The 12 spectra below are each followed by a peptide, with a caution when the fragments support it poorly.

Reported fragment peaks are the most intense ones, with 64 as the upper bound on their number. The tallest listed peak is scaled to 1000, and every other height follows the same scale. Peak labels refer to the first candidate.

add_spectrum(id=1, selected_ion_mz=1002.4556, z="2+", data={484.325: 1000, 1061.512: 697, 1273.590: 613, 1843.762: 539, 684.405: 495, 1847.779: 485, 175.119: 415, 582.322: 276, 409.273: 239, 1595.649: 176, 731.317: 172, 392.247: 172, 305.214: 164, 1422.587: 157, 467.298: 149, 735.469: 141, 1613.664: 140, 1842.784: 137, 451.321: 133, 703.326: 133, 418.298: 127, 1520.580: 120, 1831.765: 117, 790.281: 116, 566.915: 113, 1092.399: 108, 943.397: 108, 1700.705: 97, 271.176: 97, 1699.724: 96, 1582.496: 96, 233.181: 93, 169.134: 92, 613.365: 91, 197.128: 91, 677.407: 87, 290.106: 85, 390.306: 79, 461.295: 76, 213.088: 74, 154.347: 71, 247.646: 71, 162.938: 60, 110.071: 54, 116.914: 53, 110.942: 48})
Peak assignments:
mz,ion
175.119,y1 +R
484.325,y4 +PVI
613.365,y5 +E
684.405,y6 +A
1061.512,y9 +C[+45.9877]VE
1273.590,y11 +PD
1422.587,y12 +C[+45.9877]
392.247,b1 +[+304.2071]-S
582.322,b2 +W[+3.9949]
731.317,b3 +C[+45.9877]
943.397,b5 +PD
1092.399,b6 +C[+45.9877]
1520.580,b10
271.176,y2-NH3
467.298,y4-NH3
1595.649,y13-NH3
703.326,a3
169.134,PV-CO internal
197.128,PV internal
213.088,PD internal
305.214,whole tag
Candidate: [+304.2071]-SW[+3.9949]C[+45.9877]PDC[+45.9877]VEAEPVIR
Assignment confidence: 0.40
Precursor neutral mass: 2002.897 Da

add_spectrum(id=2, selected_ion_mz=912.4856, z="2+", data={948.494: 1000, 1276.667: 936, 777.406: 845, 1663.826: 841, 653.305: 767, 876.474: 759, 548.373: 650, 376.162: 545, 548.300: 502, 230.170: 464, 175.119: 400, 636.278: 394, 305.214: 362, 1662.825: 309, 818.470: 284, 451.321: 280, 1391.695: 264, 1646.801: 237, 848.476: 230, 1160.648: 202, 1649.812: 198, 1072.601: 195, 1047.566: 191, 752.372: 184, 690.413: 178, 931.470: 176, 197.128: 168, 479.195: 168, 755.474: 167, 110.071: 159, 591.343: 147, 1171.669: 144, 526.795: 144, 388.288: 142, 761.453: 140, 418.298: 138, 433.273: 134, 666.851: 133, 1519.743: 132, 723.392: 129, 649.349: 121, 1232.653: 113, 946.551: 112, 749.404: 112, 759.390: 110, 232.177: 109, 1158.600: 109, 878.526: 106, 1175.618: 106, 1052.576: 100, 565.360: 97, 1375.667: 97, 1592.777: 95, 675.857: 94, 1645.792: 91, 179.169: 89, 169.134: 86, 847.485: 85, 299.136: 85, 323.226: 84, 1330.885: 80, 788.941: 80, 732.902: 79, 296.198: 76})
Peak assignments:
mz,ion
175.119,y1 +R
653.305,y4 +PYW(diox)
752.372,y5 +V
948.494,y7 +PV
1047.566,y8 +V
1175.618,y9 +Q
1276.667,y10 +T
1391.695,y11 +D
433.273,b1 +(tmtpro)-Q
548.300,b2 +D
649.349,b3 +T
777.406,b4 +Q
876.474,b5 +V
1072.601,b7 +PV
1171.669,b8 +V
376.162,y2-NH3
636.278,y4-NH3
931.470,y7-NH3
1158.600,y9-NH3
759.390,b4-H2O
848.476,a5
169.134,VP-CO internal
197.128,VP internal
296.198,VPV internal
479.195,PYW(diox) internal
305.214,whole tag
Candidate: (tmtpro)-QDTQVPVVPYW(diox)R
Assignment confidence: 0.90
Explained intensity: 57%
Backbone bonds with an ion: 8 of 11
Organism: Mus musculus
Precursor neutral mass: 1822.957 Da

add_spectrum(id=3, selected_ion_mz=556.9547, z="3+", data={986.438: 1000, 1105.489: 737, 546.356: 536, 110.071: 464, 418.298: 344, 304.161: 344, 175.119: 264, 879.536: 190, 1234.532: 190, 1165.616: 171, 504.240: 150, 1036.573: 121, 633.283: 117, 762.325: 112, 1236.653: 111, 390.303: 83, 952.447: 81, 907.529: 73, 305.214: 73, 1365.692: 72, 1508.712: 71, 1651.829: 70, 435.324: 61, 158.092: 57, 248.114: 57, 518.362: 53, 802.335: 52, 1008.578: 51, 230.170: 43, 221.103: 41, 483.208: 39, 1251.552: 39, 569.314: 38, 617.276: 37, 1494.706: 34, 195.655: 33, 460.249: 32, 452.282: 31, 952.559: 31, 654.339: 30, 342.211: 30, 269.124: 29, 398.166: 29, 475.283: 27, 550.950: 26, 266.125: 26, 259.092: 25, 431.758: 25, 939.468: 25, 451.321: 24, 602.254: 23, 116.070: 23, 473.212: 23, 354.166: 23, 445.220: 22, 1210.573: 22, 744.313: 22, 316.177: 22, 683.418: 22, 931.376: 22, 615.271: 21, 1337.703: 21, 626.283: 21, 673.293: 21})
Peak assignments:
mz,ion
175.119,y1 +R
304.161,y2 +E
504.240,y4 +AE
633.283,y5 +E
762.325,y6 +E
986.438,y8 +E(-h2o)L
1251.552,y10 +QH
626.283,y10++
418.298,b1 +(tmtpro)-I
546.356,b2 +Q
683.418,b3 +H
342.211,b3++
907.529,b5 +E(-h2o)L
1036.573,b6 +E
1165.616,b7 +E
1236.653,b8 +A
1365.692,b9 +E
158.092,y1-NH3
615.271,y5-H2O
744.313,y6-H2O
1105.489,y9-H2O
1234.532,y10-NH3
617.276,y10-H2O++
390.303,a1
518.362,a2
879.536,a5
1008.578,a6
1337.703,a9
550.950,precursor-H2O+++
259.092,EE internal
266.125,QH internal
354.166,E(-h2o)LE internal
483.208,E(-h2o)LEE internal
110.071,Imm-H
305.214,whole tag
Candidate: (tmtpro)-IQHE(-h2o)LEEAEER
Assignment confidence: 0.45
Next best: (tmtpro)-LQHE(-h2o)LEEAEER (0.45)
Mass alone cannot separate the I and L versions.
Precursor neutral mass: 1667.842 Da

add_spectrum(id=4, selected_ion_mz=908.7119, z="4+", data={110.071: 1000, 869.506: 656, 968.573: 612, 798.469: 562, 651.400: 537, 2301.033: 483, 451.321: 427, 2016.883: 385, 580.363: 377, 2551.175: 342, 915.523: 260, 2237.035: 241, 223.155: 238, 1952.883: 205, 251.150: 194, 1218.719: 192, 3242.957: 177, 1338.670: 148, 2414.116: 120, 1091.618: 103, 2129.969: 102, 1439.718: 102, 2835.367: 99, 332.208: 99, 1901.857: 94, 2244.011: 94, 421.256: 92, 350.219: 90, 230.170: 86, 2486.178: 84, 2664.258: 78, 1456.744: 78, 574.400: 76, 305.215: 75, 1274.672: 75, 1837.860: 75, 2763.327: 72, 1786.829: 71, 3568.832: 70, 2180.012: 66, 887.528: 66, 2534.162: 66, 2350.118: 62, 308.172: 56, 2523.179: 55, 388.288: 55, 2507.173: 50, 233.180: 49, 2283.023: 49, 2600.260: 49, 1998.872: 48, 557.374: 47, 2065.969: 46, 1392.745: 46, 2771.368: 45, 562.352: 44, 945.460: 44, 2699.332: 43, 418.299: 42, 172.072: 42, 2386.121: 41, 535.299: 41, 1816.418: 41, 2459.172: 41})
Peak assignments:
mz,ion
451.321,y1 +K(tmtpro)
580.363,y2 +E
651.400,y3 +A
798.469,y4 +F
869.506,y5 +A
968.573,y6 +V
1218.719,y8 +HI
418.299,b1 +(tmtpro)-L
574.400,b2 +R
915.523,b5 +PED
1338.670,b8 +M(ox)FE
1439.718,b9 +T
1786.829,b11 +W(diox)E
1901.857,b12 +D
2016.883,b13 +D
2129.969,b14 +L
2244.011,b15 +N
2301.033,b16 +G
2414.116,b17 +I
2551.175,b18 +H
2664.258,b19 +I
2763.327,b20 +V
945.460,b21+++ +A
562.352,y2-H2O
557.374,b2-NH3
1274.672,b8-CH4SO
1837.860,b12-CH4SO
1952.883,b13-CH4SO
1998.872,b13-H2O
2065.969,b14-CH4SO
2180.012,b15-CH4SO
2237.035,b16-CH4SO
2283.023,b16-H2O
2350.118,b17-CH4SO
2534.162,b18-NH3
2600.260,b19-CH4SO
2699.332,b20-CH4SO
887.528,a5
2386.121,a17
2523.179,a18
1816.418,precursor++
172.072,NG internal
223.155,IH-CO internal
251.150,IH internal
308.172,GIH internal
350.219,HIV internal
421.256,GIHI internal
110.071,Imm-H
305.215,whole tag
Candidate: (tmtpro)-LRPEDM(ox)FETW(diox)EDDLNGIHIVAFAEK(tmtpro)
Assignment confidence: 0.85
Explained intensity: 89%
Backbone bonds with an ion: 19 of 24
Organism: Mus musculus
Precursor neutral mass: 3630.818 Da

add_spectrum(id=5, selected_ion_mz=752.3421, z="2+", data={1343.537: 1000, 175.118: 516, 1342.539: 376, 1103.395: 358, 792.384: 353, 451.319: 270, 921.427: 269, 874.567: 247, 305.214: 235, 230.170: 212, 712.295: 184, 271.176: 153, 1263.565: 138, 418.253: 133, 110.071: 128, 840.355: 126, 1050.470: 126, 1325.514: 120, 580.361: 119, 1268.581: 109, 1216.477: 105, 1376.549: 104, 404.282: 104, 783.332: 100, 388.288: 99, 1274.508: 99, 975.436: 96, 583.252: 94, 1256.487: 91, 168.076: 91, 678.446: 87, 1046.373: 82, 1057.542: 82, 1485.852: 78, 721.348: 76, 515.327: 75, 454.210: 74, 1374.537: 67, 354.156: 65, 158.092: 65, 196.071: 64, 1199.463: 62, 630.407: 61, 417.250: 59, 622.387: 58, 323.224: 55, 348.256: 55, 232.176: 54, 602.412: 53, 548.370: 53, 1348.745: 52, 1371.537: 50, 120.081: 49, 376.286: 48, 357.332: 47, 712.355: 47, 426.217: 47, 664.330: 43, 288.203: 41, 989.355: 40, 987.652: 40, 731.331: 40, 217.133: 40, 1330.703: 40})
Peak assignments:
mz,ion
175.118,y1 +R
288.203,y2 +L
515.327,y5 +GGL
664.330,y6 +C[+45.9877]
721.348,y7 +G
792.384,y8 +A
921.427,y9 +E
1050.470,y10 +E
454.210,b1 +[+304.2071]-C[+45.9877]
583.252,b2 +E
712.295,b3 +E
783.332,b4 +A
840.355,b5 +G
989.355,b6 +C[+45.9877]
1046.373,b7 +G
1103.395,b8 +G
1216.477,b9 +L
158.092,y1-NH3
271.176,y2-NH3
426.217,a1
305.214,whole tag
Candidate: [+304.2071]-C[+45.9877]EEAGC[+45.9877]GGLLR
Assignment confidence: 0.90
Organism: Mus musculus
Precursor neutral mass: 1502.670 Da

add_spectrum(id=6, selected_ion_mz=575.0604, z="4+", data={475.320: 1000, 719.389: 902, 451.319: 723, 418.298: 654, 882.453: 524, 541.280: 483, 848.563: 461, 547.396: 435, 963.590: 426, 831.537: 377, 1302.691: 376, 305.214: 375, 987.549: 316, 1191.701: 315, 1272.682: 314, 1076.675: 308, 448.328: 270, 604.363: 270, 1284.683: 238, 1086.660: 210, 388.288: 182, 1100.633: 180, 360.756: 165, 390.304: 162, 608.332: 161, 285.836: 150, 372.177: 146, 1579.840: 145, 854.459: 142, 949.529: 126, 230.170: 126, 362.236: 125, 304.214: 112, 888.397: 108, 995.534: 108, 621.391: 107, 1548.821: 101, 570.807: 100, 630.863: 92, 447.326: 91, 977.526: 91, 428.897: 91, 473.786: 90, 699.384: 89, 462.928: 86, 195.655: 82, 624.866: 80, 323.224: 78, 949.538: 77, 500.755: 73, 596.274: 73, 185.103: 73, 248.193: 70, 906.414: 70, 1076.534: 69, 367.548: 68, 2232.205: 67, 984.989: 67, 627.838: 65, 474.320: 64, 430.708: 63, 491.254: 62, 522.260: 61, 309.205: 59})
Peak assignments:
mz,ion
451.319,y1 +K(tmtpro)
304.214,y2++ +R
360.756,y3++ +L
848.563,y4 +Q
963.590,y5 +D
1076.675,y6 +L
608.332,y7++ +D(al)
1302.691,y8 +S
418.298,b1 +(tmtpro)-I
475.320,b2 +G
604.363,b3 +E
719.389,b4 +D
882.453,b5 +Y
995.534,b6 +I
831.537,y4-NH3
473.786,y5-NH3++
1284.683,y8-H2O
699.384,y9-H2O++
977.526,b6-H2O
390.304,a1
447.326,a2
854.459,a5
570.807,precursor-NH3++++
305.214,whole tag
Candidate: (tmtpro)-IGEDYISDLDQLRK(tmtpro) with an aluminium ion in place of three protons (+23.958 Da) (unlocalised)
Assignment confidence: 0.90
Organism: Mus musculus
Precursor neutral mass: 2296.212 Da

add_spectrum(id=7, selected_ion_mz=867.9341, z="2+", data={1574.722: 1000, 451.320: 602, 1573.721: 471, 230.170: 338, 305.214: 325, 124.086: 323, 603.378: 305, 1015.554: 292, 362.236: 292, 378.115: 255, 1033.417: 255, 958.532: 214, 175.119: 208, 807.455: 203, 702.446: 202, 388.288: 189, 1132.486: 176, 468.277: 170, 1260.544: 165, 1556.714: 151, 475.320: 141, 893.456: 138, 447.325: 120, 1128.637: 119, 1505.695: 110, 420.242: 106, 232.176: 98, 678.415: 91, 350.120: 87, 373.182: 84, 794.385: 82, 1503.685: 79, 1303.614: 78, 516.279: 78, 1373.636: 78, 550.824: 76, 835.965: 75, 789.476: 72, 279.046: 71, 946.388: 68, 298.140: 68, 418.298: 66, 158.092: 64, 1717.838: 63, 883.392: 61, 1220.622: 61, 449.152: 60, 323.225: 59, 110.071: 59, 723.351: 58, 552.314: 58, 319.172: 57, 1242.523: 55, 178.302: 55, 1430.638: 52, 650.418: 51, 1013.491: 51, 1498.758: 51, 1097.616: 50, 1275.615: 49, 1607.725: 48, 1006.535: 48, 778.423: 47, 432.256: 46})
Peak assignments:
mz,ion
175.119,y1 +R
319.172,y3 +GS
432.256,y4 +L
946.388,y9
1033.417,y10 +S
1132.486,y11 +V
1260.544,y12 +Q
1373.636,y13 +I
362.236,b1 +[+304.2071]-G
475.320,b2 +I
603.378,b3 +Q
702.446,b4 +V
789.476,b5 +S
1303.614,b10
158.092,y1-NH3
447.325,a2
1275.615,a10
305.214,whole tag
Candidate: [+304.2071]-GIQVSN[-17.0265]NGPC[+45.9877]LGSR
Assignment confidence: 0.20
Next best: [+304.2071]-GIQVSNN[-17.0265]GPC[+45.9877]LGSR (0.20)
Too few site-determining ions to place the modification firmly.
Precursor neutral mass: 1733.854 Da

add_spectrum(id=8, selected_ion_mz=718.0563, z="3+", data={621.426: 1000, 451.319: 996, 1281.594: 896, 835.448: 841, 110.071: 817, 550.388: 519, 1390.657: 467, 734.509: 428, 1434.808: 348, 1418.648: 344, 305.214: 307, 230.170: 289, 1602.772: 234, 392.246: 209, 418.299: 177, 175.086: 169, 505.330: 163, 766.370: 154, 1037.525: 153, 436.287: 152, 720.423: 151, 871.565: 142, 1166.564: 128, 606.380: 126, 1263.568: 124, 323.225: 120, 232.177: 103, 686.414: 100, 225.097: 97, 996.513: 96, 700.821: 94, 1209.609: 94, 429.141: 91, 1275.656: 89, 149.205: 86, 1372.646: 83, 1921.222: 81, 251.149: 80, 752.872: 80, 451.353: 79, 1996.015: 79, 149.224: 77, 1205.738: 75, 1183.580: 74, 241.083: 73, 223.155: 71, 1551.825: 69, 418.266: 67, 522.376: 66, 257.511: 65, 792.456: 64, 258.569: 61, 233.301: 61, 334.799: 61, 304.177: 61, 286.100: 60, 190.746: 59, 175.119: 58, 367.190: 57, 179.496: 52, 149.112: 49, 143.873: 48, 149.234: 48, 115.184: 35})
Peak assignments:
mz,ion
451.319,y1 +K(tmtpro)
550.388,y2 +V
621.426,y3 +A
734.509,y4 +L
871.565,y5 +H
436.287,y5++
392.246,b1 +(tmtpro)-S
505.330,b2 +L
606.380,b3 +T
720.423,b4 +N
835.448,b5 +D
1037.525,b6 +W(ox)
1166.564,b7 +E
1281.594,b8 +D
1418.648,b9 +H
766.370,b10++ +L
1602.772,b11 +A
700.821,b9-H2O++
1390.657,a9
223.155,HL-CO internal
251.149,HL internal
110.071,Imm-H
305.214,whole tag
Candidate: (tmtpro)-SLTNDW(ox)EDHLAVK(tmtpro)
Assignment confidence: 0.90
Explained intensity: 69%
Backbone bonds with an ion: 12 of 12
Organism: Mus musculus
Precursor neutral mass: 2151.147 Da

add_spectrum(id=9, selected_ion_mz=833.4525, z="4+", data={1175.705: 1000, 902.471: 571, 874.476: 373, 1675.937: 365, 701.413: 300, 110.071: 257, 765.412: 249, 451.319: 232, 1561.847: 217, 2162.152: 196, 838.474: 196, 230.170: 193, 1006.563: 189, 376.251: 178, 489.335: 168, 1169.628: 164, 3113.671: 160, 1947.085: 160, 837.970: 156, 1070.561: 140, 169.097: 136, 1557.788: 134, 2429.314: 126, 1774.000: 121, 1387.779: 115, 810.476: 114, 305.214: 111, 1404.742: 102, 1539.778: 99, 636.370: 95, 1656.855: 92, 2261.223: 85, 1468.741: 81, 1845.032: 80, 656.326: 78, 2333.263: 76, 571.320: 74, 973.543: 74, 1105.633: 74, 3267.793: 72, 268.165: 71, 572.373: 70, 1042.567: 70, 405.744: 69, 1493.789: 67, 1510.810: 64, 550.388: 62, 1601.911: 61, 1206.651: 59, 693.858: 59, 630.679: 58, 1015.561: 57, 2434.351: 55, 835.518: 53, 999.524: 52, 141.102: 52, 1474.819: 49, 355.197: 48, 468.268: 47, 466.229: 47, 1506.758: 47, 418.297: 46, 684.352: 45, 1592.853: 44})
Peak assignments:
mz,ion
451.319,y1 +K(tmtpro)
550.388,y2 +V
835.518,y5 +GEV
1175.705,y8 +PSR
1387.779,y10 +PD
1474.819,y11 +S
1561.847,y12 +S
837.970,y13++ +I
1774.000,y14 +V
1845.032,y15 +A
973.543,y16++ +T
2162.152,y18 +SE
2261.223,y19 +V
2429.314,y21 +PA
376.251,b1 +(tmtpro)-A
489.335,b2 +L
636.370,b3 +M(ox)
765.412,b4 +E
902.471,b5 +H
999.524,b6 +P
1070.561,b7 +A
1169.628,b8 +V
1557.788,b12
1656.855,b13 +V
1206.651,y21-NH3++
572.373,b3-CH4SO
701.413,b4-CH4SO
838.474,b5-CH4SO
1006.563,b7-CH4SO
1105.633,b8-CH4SO
684.352,b10-H2O++
1468.741,b11-H2O
1493.789,b12-CH4SO
1539.778,b12-H2O
1592.853,b13-CH4SO
874.476,a5
1042.567,a7
141.102,PA-CO internal
169.097,PA internal
268.165,PAV internal
355.197,PAVS internal
110.071,Imm-H
305.214,whole tag
Candidate: (tmtpro)-ALM(ox)EHPAVSETAVISSPDPSRGEVVK(tmtpro)
Assignment confidence: 0.99
Explained intensity: 77%
Backbone bonds with an ion: 19 of 25
Organism: Mus musculus
Precursor neutral mass: 3329.781 Da
Specificity: one end was not made by the enzyme

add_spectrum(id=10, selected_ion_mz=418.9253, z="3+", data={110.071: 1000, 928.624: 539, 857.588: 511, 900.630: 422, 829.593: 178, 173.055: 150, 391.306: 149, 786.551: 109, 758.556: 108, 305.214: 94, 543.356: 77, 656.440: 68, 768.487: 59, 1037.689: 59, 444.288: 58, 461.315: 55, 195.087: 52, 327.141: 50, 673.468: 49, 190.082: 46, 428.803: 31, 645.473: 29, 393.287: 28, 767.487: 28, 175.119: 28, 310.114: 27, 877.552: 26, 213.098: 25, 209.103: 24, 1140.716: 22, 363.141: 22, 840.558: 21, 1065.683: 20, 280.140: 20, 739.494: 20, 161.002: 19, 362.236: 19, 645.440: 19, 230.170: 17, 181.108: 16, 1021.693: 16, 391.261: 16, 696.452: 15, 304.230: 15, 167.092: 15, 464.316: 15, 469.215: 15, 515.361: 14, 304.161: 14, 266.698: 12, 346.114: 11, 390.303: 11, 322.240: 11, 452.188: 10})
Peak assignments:
mz,ion
190.082,y2 +GN
327.141,y3 +H
469.215,y5 +AA
461.315,b1 +(tmtpro)-R
673.468,b3 +VL
786.551,b4 +I
857.588,b5 +A
928.624,b6 +A
1065.683,b7 +H
173.055,y2-NH3
310.114,y3-NH3
452.188,y5-NH3
543.356,b2-NH3
656.440,b3-NH3
840.558,b5-NH3
645.473,a3
758.556,a4
829.593,a5
900.630,a6
1037.689,a7
167.092,HG-CO internal
181.108,AH-CO internal
195.087,HG internal
209.103,AH internal
280.140,AAH internal
110.071,Imm-H
305.214,whole tag
Candidate: (tmtpro)-RVLIAAHGN
Assignment confidence: 0.99
Explained intensity: 84%
Backbone bonds with an ion: 6 of 8
Precursor neutral mass: 1253.754 Da
Specificity: one end was not made by the enzyme

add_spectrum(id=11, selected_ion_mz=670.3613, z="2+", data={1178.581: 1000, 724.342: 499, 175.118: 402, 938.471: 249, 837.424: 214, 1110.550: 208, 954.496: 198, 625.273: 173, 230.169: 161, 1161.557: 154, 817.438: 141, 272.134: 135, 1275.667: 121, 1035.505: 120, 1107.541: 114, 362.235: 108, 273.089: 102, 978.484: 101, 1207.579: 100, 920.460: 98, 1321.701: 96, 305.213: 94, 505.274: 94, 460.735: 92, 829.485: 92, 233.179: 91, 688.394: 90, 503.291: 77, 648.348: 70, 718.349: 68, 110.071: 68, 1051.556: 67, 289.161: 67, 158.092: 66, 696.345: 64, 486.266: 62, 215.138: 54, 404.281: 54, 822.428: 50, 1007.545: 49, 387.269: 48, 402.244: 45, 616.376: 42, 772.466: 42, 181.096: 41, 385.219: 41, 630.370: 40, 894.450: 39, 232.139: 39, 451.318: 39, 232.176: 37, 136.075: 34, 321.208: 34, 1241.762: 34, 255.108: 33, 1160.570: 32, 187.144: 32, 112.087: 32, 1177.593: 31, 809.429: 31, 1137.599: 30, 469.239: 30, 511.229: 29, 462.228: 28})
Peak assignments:
mz,ion
175.118,y1 +R
289.161,y2 +N
402.244,y3 +L
503.291,y4 +T
616.376,y5 +I
772.466,y7 +GV
829.485,y8 +G
978.484,y9 +C[+45.9877]
362.235,b1 +[+304.2071]-G
511.229,b2 +C[+45.9877]
625.273,b4 +GG
724.342,b5 +V
837.424,b6 +I
938.471,b7 +T
1051.556,b8 +L
158.092,y1-NH3
272.134,y2-NH3
385.219,y3-NH3
486.266,y4-NH3
920.460,b7-H2O
696.345,a5
809.429,a6
112.087,Imm-R-NH3
305.213,whole tag
Candidate: [+304.2071]-GC[+45.9877]GGVITLNR
Assignment confidence: 0.90
Organism: Mus musculus
Precursor neutral mass: 1338.708 Da

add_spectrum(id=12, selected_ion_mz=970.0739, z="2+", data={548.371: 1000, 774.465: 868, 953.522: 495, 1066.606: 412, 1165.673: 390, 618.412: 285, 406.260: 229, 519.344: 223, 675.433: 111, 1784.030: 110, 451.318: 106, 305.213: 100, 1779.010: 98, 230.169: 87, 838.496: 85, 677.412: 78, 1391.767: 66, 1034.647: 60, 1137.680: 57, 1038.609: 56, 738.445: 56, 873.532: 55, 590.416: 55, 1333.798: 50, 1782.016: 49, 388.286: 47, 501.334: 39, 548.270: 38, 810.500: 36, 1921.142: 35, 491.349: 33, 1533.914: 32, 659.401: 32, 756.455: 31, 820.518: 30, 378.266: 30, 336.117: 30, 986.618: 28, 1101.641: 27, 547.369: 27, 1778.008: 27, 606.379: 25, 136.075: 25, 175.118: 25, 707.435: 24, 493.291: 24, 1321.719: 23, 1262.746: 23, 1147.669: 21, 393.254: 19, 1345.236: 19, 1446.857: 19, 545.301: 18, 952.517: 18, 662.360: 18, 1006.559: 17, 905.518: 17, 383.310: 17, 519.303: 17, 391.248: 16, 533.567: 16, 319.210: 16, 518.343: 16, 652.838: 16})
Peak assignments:
mz,ion
451.318,y1 +K(tmtpro)
548.371,y2 +P
677.412,y3 +E
774.465,y4 +P
873.532,y5 +V
986.618,y6 +L
1101.641,y7 +D
1321.719,y9 +GY
406.260,b1 +(tmtpro)-T
519.344,b2 +L
618.412,b3 +V
675.433,b4 +G
838.496,b5 +Y
953.522,b6 +D
1066.606,b7 +L
1165.673,b8 +V
1391.767,b10 +PE
659.401,y3-H2O
756.455,y4-H2O
501.334,b2-H2O
1147.669,b8-H2O
378.266,a1
491.349,a2
590.416,a3
810.500,a5
1038.609,a7
1137.680,a8
336.117,GYD internal
136.075,Imm-Y
305.213,whole tag
Candidate: (tmtpro)-TLVGYDLVPEPK(tmtpro)
Assignment confidence: 0.99
Explained intensity: 82%
Backbone bonds with an ion: 11 of 11
Organism: Mus musculus
Precursor neutral mass: 1938.133 Da
Specificity: one end was not made by the enzyme

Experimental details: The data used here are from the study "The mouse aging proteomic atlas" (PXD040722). Biological source: Mus musculus. Cleavage enzyme: trypsin. Instrument: Orbitrap Fusion Lumos.